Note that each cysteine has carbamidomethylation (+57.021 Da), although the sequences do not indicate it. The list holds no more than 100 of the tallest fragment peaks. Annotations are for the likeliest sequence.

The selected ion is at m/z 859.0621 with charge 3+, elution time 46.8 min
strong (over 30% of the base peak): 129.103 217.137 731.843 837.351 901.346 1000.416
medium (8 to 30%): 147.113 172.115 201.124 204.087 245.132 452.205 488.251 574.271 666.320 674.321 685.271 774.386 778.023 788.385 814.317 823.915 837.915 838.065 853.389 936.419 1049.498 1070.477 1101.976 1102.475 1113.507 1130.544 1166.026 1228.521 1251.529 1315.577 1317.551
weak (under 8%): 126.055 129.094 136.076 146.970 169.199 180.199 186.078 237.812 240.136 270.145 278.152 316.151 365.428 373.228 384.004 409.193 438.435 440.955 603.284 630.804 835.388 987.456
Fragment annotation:
129.103 → y1-H2O
147.113 → y1
201.124 → int LS
217.137 → a2
245.132 → b2
278.152 → y2
316.151 → int DLS
373.228 → b3
409.193 → y3
488.251 → b4
574.271 → b10^2
603.284 → b5
630.804 → b11^2
674.321 → b6
685.271 → y5
731.843 → b13^2
788.385 → b14^2
814.317 → y6
837.351 → y7-CH4SO
837.915 → b15^2
853.389 → parent-NH3^3
901.346 → y7
936.419 → y8-CH4SO
1000.416 → y8
1049.498 → y9-CH4SO
1101.976 → y19^2
1113.507 → y9
1166.026 → y20^2
1228.521 → y10
1315.577 → y11
Top hit: MLKDDATEKDLSDLVSEM(ox)EMMK (0.80); else MLKDDATEKDLSDLVSEMEM(ox)MK (0.20)
The doubt is over which residue is modified.
Observed mass: 2574.164 Da

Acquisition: Derived from Homo sapiens. Proteolysis: trypsin. Peptides were fragmented with HCD.